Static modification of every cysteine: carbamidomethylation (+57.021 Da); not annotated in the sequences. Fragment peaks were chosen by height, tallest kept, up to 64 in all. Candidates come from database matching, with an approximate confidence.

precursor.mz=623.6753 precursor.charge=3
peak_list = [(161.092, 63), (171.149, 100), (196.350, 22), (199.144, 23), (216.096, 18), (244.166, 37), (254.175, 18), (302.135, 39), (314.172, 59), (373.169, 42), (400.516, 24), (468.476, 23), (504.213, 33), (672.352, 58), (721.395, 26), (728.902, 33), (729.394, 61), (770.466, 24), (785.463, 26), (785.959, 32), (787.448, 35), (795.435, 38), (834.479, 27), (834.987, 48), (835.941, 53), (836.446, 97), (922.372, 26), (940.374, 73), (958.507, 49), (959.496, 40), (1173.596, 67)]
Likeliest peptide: VVDVLGLSQYEATLHPK (99%)
Modifications: none
Monoisotopic mass: 1868.0044 Da
Precursor error: -0.2 ppm
Species: Ferrimicrobium acidiphilum
Identified fragments: 171.149: a2, 199.144: b2, 244.166: y2, 302.135: int. EAT, 314.172: b3, 672.352: y12++, 728.902: y13++, 795.435: y7, 835.941: y15++, 836.446: y15++ iso1, 958.507: y8, 1173.596: y10

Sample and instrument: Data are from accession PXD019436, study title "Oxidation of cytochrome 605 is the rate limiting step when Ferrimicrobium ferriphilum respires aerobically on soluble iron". Sample species: Ferrimicrobium acidiphilum DSM 19497. Experimental condition: strain: DSM 19497; material: cells. Proteolysis: trypsin. Spectra were acquired by HCD fragmentation; the instrument was Orbitrap Fusion.